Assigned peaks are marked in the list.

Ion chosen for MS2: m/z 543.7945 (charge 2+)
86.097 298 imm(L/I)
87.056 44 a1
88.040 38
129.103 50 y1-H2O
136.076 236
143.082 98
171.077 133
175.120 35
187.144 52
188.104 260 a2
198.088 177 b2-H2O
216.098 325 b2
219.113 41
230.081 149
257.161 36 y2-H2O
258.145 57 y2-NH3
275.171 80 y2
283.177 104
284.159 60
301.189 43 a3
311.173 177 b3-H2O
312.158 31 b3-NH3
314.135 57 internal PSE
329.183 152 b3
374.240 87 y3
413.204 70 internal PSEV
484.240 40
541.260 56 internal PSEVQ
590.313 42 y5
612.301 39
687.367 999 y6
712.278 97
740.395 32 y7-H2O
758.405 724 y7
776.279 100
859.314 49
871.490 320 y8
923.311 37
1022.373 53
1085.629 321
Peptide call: NTIAPSEVQK
Estimated confidence: 99%
Chemical formula: C46H79N13O17
Monoisotopic mass: 1085.5717 Da
Precursor mass error: +2.5 ppm
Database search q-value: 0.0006
From protein: Liprin-beta-1 (PPFIBP1, Q86W92)
Position in protein: 797-806
Organism: Homo sapiens
Order taken from the database: N1-T2, S6-E7, Q9-K10

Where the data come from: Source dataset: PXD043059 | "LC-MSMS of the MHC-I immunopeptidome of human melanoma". Sample origin: Homo sapiens. Sample conditions: extract: MHC class I immunoprecipitated peptides. The workflow contained no protease digestion step. For these measurements the instrument was orbitrap.